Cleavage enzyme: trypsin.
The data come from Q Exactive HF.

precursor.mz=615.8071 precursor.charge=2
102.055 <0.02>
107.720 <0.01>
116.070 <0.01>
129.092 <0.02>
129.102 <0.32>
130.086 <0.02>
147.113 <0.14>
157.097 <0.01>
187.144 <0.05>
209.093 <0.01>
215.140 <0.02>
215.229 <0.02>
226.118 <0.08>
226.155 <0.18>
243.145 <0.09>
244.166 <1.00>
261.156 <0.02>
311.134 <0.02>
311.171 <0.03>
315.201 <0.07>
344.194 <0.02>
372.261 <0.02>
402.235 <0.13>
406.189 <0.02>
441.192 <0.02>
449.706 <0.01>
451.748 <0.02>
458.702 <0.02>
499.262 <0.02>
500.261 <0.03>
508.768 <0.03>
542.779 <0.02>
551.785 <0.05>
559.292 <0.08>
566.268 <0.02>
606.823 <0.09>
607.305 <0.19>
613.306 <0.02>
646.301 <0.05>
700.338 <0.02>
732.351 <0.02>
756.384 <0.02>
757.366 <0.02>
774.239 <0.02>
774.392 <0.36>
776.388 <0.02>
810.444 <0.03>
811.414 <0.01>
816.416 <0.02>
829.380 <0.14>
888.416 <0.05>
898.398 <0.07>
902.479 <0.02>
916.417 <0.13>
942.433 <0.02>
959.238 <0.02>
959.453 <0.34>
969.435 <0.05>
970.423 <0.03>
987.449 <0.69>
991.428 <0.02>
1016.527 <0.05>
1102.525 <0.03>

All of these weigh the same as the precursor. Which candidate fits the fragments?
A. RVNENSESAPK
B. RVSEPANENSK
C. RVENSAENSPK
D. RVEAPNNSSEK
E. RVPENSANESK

It's A: RVNENSESAPK.

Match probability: 99%
Ion assignments:
102.055  imm(E)
129.102  y1-H2O
130.086  y1-NH3
147.113  y1
226.155  y2-H2O
244.166  y2
315.201  y3
402.235  y4
406.189  b7-H2O 2+
449.706  b8-H2O 2+
499.262  b4
613.306  b5
700.338  b6
732.351  y7
829.380  b7
888.416  a8
898.398  b8-H2O
916.417  b8
959.453  a9
969.435  b9-H2O
970.423  b9-NH3
987.449  b9